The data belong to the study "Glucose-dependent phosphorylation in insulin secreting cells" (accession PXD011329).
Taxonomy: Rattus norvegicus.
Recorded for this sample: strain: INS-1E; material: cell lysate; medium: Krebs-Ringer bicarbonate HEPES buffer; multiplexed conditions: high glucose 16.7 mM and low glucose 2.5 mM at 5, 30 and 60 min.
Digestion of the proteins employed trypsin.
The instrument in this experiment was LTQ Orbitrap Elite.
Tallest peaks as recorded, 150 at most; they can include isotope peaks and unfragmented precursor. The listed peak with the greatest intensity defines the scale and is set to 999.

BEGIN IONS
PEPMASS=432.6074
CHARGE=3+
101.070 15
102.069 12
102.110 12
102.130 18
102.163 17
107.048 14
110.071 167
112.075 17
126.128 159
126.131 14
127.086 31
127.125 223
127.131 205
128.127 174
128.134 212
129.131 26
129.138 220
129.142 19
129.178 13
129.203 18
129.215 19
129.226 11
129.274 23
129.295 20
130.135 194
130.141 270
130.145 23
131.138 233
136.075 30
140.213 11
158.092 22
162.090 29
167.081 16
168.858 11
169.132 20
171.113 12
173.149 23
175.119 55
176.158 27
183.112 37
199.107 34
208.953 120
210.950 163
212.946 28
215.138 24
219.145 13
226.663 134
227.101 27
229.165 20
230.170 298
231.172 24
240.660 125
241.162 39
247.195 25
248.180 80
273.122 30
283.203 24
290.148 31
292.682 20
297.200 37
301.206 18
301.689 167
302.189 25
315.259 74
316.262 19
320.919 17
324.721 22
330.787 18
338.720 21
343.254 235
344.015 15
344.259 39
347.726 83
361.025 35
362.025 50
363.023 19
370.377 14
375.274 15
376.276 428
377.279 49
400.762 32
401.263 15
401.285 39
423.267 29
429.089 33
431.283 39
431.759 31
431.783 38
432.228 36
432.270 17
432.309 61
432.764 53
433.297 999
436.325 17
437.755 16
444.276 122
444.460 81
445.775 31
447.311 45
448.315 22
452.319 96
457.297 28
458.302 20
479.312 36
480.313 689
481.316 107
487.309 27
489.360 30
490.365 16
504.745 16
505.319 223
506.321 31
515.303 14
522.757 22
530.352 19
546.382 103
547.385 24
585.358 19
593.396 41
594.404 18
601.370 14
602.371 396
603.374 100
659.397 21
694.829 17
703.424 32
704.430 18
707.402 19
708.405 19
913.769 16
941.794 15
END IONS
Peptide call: [+229.1629]-LHITPEK[+229.1629]
Estimated confidence: very high, 99%
Mods: a TMT 6/10/11-plex tag on the N-terminus and a TMT 6/10/11-plex tag on K7
Chemical formula: C54[13C]8H104N12[15N]2O15
Error: -0.8 ppm
Species: Rattus norvegicus
Explained peaks:
110.071 imm. H
126.128 tag reporter
126.131 tag reporter
127.125 tag reporter
127.131 tag reporter
128.127 tag reporter
128.134 tag reporter
129.131 tag reporter
129.138 tag reporter
129.142 tag reporter
130.135 tag reporter
130.141 tag reporter
130.145 tag reporter
131.138 tag reporter
171.113 TP-CO internal
199.107 TP internal
215.138 IT internal
227.101 PE internal
230.170 tag ion
231.172 tag ion+i
240.660 b2^2
241.162 b2^2+i
292.682 y3-H2O^2
297.200 b3^2
301.689 y3^2
302.189 y3^2+i
315.259 a1
316.262 a1+i
338.720 b4-H2O^2
343.254 b1
344.259 b1+i
347.726 b4^2
376.276 y1
377.279 y1+i
452.319 a2
480.313 b2
481.316 b2+i
487.309 y2-H2O
505.319 y2
506.321 y2+i
593.396 b3
594.404 b3+i
602.371 y3
603.374 y3+i
703.424 y4
704.430 y4+i